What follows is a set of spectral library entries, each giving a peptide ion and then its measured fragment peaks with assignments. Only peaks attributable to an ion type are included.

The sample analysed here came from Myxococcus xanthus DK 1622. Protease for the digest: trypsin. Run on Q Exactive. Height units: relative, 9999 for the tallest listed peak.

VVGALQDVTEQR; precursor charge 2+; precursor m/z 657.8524
[
101.071 -- 1432 "imm. Q",
171.149 -- 9999 "a2",
175.119 -- 3379 "y1",
199.144 -- 3798 "b2",
228.134 -- 3628 "internal VGA",
242.150 -- 2180 "internal LQ",
256.165 -- 3899 "b3",
299.208 -- 1813 "a4",
303.177 -- 2135 "y2",
327.203 -- 1942 "b4",
341.219 -- 1655 "internal VGAL",
533.269 -- 2622 "y4",
632.337 -- 3340 "y5",
747.364 -- 4191 "y6",
875.421 -- 4785 "y7",
988.504 -- 3733 "y8",
1116.565 -- 7411 "y10"
]
Confidence in the match: 99%

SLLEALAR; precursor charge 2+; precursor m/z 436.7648
[
84.045 -- 340 "imm. E-H2O",
86.097 -- 9911 "imm. L/I",
112.087 -- 322 "imm. R-NH3",
158.093 -- 421 "y1-NH3",
173.129 -- 9999 "a2",
175.119 -- 2298 "y1",
201.123 -- 4372 "b2",
215.139 -- 948 "internal LE-CO",
229.130 -- 357 "y2-NH3",
243.134 -- 1036 "internal LE",
246.156 -- 414 "y2",
314.171 -- 456 "internal LEA",
359.241 -- 330 "y3",
430.277 -- 2793 "y4",
541.310 -- 330 "y5-H2O",
559.320 -- 3388 "y5",
672.404 -- 4389 "y6"
]
Confidence in the match: 99%

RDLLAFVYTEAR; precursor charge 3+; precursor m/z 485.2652
[
102.056 -- 1409 "imm. E",
120.081 -- 9999 "imm. F",
136.076 -- 4951 "imm. Y",
158.092 -- 695 "y1-NH3",
175.119 -- 2729 "y1",
246.157 -- 2546 "y2",
375.195 -- 974 "y3",
476.247 -- 2934 "y4",
498.302 -- 1033 "b4",
541.345 -- 1108 "a5",
569.341 -- 4934 "b5",
621.300 -- 855 "y5-H2O",
639.309 -- 4543 "y5",
688.414 -- 2348 "a6",
716.409 -- 4538 "b6",
738.380 -- 1312 "y6",
787.489 -- 1048 "a7",
815.482 -- 974 "b7"
]
Confidence in the match: 99%

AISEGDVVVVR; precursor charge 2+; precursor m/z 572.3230
[
84.045 -- 807 "imm. E-H2O",
86.097 -- 8998 "imm. L/I",
102.055 -- 563 "imm. E",
157.134 -- 9999 "a2",
175.119 -- 2732 "y1",
185.128 -- 3652 "b2",
189.087 -- 1235 "internal SE-CO",
217.082 -- 1267 "internal SE",
272.162 -- 466 "b3",
373.255 -- 604 "y3",
472.323 -- 1098 "y4",
686.416 -- 459 "y6",
743.441 -- 3305 "y7",
872.488 -- 1028 "y8",
959.515 -- 6132 "y9"
]
Confidence in the match: 99%

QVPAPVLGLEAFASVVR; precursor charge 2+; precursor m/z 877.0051
[
141.103 -- 1393 "internal PA-CO",
169.097 -- 3083 "internal PA",
169.134 -- 4748 "internal VP-CO",
175.120 -- 2143 "y1",
197.129 -- 4941 "internal VP",
200.139 -- 8202 "a2",
210.124 -- 2359 "b2-H2O",
228.134 -- 4118 "b2",
266.150 -- 825 "internal PAP",
308.161 -- 1556 "b3-NH3",
310.212 -- 1700 "internal PVL",
365.220 -- 3322 "internal VPAP",
478.302 -- 2187 "internal PAPVL",
678.392 -- 565 "y6",
679.395 -- 7177 "y13^2+",
749.430 -- 2749 "y7",
763.438 -- 1611 "y15^2+",
991.556 -- 1924 "y9",
1048.579 -- 9999 "y10",
1161.659 -- 6835 "y11",
1260.730 -- 659 "y12",
1357.785 -- 6630 "y13",
1525.871 -- 8617 "y15"
]
Confidence in the match: 99%

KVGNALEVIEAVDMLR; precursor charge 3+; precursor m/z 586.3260
[
143.118 -- 808 "internal AV-CO",
158.092 -- 531 "y1-NH3",
171.113 -- 526 "internal AV",
175.119 -- 3103 "y1",
185.165 -- 1045 "internal VI-CO",
201.087 -- 562 "internal EA",
213.159 -- 517 "internal VI",
215.139 -- 1200 "internal LE-CO",
243.108 -- 564 "internal GNA",
243.134 -- 2202 "internal LE",
271.176 -- 820 "y2-NH3",
288.202 -- 1054 "y2",
314.171 -- 585 "internal ALE",
356.703 -- 537 "b7^2+",
419.243 -- 5283 "y3",
470.272 -- 1935 "b5",
534.270 -- 7094 "y4",
583.357 -- 1597 "b6",
633.339 -- 5795 "y5",
694.392 -- 514 "b7-H2O",
695.375 -- 779 "b7-NH3",
704.375 -- 8871 "y6",
712.398 -- 6694 "b7",
783.471 -- 1069 "a8",
793.456 -- 586 "b8-H2O",
794.443 -- 783 "b8-NH3",
811.466 -- 7807 "b8",
815.407 -- 1784 "y7-H2O",
833.418 -- 9999 "y7",
924.551 -- 1782 "b9",
946.501 -- 2627 "y8",
1045.570 -- 647 "y9",
1053.592 -- 634 "b10"
]
Confidence in the match: 99%